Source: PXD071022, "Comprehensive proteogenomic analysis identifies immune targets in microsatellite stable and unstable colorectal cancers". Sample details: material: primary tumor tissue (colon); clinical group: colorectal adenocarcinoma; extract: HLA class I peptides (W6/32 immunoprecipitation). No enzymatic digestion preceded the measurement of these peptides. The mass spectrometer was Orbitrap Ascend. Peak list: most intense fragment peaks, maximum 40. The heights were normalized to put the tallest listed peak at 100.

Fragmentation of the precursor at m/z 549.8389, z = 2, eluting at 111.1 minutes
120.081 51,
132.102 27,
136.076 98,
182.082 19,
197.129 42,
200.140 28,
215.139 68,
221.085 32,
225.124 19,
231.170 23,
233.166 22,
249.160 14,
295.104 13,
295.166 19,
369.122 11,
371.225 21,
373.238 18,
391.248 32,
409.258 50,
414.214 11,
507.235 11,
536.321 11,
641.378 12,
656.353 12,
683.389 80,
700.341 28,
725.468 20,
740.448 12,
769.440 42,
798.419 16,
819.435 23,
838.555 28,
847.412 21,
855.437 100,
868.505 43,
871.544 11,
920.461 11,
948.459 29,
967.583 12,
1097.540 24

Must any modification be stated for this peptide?
No, none.

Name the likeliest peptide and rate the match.
#1 NLWKNIVVL | 99%

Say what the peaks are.
132.102 [y1], 200.140 [a2], 231.170 [y2], 414.214 [b3], 656.353 [b5], 769.440 [b6], 868.505 [b7], 871.544 [y7], 967.583 [b8]

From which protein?
Solute carrier family 22 member 23 (SLC22A23, A1A5C7), residues 426 to 434.

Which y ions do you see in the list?
y1, y2 and y7.